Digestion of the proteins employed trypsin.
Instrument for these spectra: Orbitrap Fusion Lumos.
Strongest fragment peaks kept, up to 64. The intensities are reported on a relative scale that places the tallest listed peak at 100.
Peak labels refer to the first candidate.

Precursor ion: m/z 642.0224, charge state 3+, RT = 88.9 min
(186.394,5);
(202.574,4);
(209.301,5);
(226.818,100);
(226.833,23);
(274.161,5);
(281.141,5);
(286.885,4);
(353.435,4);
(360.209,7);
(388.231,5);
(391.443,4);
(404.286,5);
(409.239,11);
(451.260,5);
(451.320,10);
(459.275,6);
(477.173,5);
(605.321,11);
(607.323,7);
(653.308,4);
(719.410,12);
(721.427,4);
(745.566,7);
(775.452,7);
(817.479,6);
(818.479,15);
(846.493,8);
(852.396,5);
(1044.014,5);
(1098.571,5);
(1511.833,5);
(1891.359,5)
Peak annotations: y5 653.308, y7 852.396, b1 404.286, b4 775.452, b5 846.493
Proposed sequence: (tmtpro)-VLEEALLQASMPYR
ID confidence: fairly confident, 90%
Other contenders: none
Intensity explained: 9%; Cleavages seen: 5 of 13; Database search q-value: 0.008; Neutral mass: 1923.045 Da; Stretches of unproven order: L2-E4, Q8-A9, S10-R14